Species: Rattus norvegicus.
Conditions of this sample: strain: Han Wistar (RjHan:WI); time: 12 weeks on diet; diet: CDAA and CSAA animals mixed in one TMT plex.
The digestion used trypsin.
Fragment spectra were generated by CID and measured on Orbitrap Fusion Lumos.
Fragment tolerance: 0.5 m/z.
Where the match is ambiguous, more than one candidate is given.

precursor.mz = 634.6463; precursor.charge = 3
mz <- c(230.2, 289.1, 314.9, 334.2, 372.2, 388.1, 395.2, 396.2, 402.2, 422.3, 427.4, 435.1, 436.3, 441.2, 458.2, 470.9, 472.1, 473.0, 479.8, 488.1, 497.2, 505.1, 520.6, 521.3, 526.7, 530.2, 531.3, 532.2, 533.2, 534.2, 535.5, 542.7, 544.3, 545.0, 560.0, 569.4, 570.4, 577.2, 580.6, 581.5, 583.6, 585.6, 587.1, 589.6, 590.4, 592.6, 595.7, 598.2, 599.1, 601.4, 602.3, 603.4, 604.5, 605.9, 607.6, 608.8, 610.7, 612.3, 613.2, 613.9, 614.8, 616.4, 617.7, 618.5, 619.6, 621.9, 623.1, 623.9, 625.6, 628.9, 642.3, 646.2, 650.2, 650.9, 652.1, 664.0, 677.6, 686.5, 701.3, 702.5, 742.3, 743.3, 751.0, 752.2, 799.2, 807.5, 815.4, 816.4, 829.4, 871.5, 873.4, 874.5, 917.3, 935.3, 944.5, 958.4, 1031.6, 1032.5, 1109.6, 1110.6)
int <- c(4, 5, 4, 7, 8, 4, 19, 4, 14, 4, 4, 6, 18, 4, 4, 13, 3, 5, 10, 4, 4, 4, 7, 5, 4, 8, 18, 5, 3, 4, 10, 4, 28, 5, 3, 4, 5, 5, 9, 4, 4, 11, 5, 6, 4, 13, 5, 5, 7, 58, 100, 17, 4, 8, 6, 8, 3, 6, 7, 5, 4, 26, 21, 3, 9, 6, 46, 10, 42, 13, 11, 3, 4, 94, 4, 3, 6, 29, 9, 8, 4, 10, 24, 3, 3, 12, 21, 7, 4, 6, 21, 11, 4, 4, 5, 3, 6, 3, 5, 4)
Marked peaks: y2 = 289.1, y3 = 402.2, y4 = 531.3, y5 = 602.3, y6 = 701.3, y7 = 815.4, y8 = 944.5, y9 = 1031.6, y10++ = 580.6, b4 = 743.3, b5 = 871.5, b5++ = 436.3, b6 = 958.4, b6++ = 479.8, b7++ = 544.3, b8++ = 601.4, b9++ = 650.9, b10++ = 686.5, b11++ = 751.0, b12++ = 807.5, b7-H2O++ = 535.5, y4 isotope = 532.2, y5 isotope = 603.4, y7 isotope = 816.4, y9 isotope = 1032.5
Putative IDs:
  [+229.1629]-HFNDQSENVAEINR - near certain, 99%
PTMs: a TMT 6/10/11-plex tag on the N-terminus
Molecular formula: C77[13C]4H125N24[15N]O28
Calculated monoisotopic mass: 1900.9230 Da
Bond coverage: 9 of 13
Protein: Peroxisomal ATPase PEX1 (Pex1, D3ZZB2)
Residues whose order the peaks leave open: H1-D4, N13-R14